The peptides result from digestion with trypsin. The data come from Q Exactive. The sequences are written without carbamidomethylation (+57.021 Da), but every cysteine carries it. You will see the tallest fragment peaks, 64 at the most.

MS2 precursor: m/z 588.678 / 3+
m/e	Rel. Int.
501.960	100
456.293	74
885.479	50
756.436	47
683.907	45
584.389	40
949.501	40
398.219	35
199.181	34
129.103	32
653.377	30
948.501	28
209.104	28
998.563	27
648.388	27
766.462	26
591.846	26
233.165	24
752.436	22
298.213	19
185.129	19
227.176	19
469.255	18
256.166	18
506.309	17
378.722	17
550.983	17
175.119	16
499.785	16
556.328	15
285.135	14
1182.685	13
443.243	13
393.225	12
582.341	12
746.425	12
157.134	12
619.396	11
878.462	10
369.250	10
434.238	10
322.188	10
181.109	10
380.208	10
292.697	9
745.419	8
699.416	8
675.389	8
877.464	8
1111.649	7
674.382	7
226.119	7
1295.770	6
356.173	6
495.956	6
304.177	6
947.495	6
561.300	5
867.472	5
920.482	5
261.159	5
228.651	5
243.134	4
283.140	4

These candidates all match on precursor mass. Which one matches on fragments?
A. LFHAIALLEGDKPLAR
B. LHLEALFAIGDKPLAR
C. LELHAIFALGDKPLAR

Chosen: A (LFHAIALLEGDKPLAR).

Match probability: 0.99
Peak labels: {"157.134": "internal-AI-28", "175.119": "y1", "181.109": "internal-HA-28", "185.129": "internal-AI", "209.104": "internal-HA", "228.651": "y4^2", "233.165": "a2", "243.134": "internal-LE", "256.166": "internal-AIA", "261.159": "b2", "285.135": "internal-FH", "292.697": "y5^2", "322.188": "internal-HAI", "356.173": "internal-FHA", "369.250": "internal-AIAL", "378.722": "y7^2", "380.208": "b3-18", "393.225": "internal-HAIA", "398.219": "b3", "434.238": "y8-18^2", "443.243": "y8^2", "456.293": "y4", "469.255": "b4", "499.785": "y9^2", "501.960": "y14^3", "550.983": "y15^3", "556.328": "y10^2", "582.341": "b5", "584.389": "y5", "591.846": "y11^2", "648.388": "y12^2", "653.377": "b6", "675.389": "y13-17^2", "683.907": "y13^2", "699.416": "y6", "752.436": "y14^2", "756.436": "y7", "766.462": "b7", "867.472": "y8-18", "885.479": "y8", "998.563": "y9", "1111.649": "y10", "1182.685": "y11", "1295.770": "y12"}
Another precursor seems to contribute: LIAMALESVAR [z=2] - b2 227.176, b3 298.213, y5 561.300, y6 674.382, y7 745.419, y9 947.495